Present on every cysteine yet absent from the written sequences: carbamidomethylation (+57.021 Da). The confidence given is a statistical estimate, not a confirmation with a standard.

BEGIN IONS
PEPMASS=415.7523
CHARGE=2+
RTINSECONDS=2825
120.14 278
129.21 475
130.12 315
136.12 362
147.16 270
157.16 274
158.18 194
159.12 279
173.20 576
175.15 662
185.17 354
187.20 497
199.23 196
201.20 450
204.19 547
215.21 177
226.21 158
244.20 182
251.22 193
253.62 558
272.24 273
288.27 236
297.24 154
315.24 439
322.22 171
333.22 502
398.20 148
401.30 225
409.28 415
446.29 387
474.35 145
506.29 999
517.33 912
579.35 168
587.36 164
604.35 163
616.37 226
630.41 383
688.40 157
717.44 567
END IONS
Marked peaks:
147.16	y1 +K
204.19	y2 +G
333.22	y3 +E
446.29	y4 +I
517.33	y5 +A
630.41	y6 +I
717.44	y7 +S
201.20	b2 +LS
129.21	y1-H2O
297.24	b3-NH3
173.20	a2
Suggested sequence: LSIAIEGK (0.99)
Mods: none; Molecular formula: C37H67N9O12; Cleavages seen: 7 of 7; Precursor neutral mass: 829.490 Da; Residues the ladder does not order: none

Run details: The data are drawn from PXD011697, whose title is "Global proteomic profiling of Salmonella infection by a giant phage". The sample is from Salmonella phage SPN3US. Sample details: material: cells; medium: M9CA medium with glucose. The protein sample was treated with trypsin for digestion. The instrument used was Orbitrap Fusion Lumos. Fragment masses are of low resolution, good to about 0.5 m/z.